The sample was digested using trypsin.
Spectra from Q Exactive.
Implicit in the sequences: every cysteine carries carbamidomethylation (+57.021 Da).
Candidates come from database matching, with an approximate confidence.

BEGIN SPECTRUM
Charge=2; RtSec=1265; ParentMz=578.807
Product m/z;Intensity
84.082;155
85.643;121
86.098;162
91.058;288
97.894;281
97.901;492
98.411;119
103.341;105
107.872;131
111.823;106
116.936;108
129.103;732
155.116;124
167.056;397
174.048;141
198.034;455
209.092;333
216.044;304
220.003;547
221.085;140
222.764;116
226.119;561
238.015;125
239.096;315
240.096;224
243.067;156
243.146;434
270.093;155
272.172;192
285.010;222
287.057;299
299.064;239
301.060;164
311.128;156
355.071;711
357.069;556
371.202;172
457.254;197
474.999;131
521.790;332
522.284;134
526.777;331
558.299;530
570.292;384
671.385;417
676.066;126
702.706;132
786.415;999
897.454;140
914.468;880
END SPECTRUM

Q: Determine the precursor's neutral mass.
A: Taking the proton mass 1.00728 off the m/z and then multiplying by 2 gives 1155.599 Da.

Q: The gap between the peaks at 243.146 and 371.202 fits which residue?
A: The gap is 128.056, which matches glutamine (Q), residue mass 128.059.

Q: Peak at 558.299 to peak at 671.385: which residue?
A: The residue matching the gap of 113.086 is leucine or isoleucine (L/I), residue mass 113.084.

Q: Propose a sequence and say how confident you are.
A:
1) NKQDITGQPR - almost certain

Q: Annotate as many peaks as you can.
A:
y2 272.17
y4 457.25
y5 558.30
y6 671.39
y7 786.42
y8 914.47
y9^2+ 521.79
b2 243.15
b3 371.20
y8-17 897.45
b2-17 226.12
precursor-17^2+ 570.29
K-17 immonium 84.08
L/I immonium 86.10

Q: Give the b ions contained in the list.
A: b2 and b3.